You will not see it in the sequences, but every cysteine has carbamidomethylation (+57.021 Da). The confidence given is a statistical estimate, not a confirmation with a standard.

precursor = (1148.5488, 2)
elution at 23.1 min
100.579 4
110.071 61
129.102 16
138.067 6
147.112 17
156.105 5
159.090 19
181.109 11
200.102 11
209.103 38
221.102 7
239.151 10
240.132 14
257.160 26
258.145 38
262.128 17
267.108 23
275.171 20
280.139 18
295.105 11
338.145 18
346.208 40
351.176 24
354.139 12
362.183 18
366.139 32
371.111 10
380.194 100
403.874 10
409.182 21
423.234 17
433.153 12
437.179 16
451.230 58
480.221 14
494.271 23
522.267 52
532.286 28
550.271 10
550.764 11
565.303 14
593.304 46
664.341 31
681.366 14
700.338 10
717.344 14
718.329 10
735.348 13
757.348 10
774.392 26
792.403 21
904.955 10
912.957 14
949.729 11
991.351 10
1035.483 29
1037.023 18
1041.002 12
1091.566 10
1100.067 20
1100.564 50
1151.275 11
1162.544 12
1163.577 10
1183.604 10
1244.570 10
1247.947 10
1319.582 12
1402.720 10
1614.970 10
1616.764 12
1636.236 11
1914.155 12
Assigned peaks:
- 147.112: y1 +K
- 275.171: y2 +Q
- 346.208: y3 +A
- 532.286: y4 +W
- 774.392: y7 +GNA
- 1035.483: y9 +CT
- 380.194: b3 +IEH
- 451.230: b4 +A
- 522.267: b5 +A
- 593.304: b6 +A
- 664.341: b7 +A
- 792.403: b8 +Q
- 1162.544: b12
- 129.102: y1-18
- 257.160: y2-18
- 258.145: y2-17
- 700.338: y6-17
- 1244.570: y11-18
- 362.183: b3-18
- 423.234: a4
- 494.271: a5
- 181.109: int HA-28
- 200.102: int AQ
- 209.103: int HA
- 267.108: int EH
- 280.139: int HAA
- 338.145: int EHA
- 351.176: int HAAA
- 409.182: int EHAA
- 433.153: int CTGN
- 110.071: immonium H
- 159.090: immonium W
Putative peptide: IEHAAAAQGQGQVCTGNAWAQK
Match probability: 99%
Lower-ranked matches: none
Formula: C96H150N32O32S
Monoisotopic mass: 2295.0815 Da
Cleavages seen: 13 of 21
Stretches of unproven order: I1-H3, G9-Q12, C14-T15, G16-A18

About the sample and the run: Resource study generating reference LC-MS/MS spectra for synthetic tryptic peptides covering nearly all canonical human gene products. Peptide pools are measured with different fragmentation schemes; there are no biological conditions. Fragmentation: HCD. Source: synthetic peptides.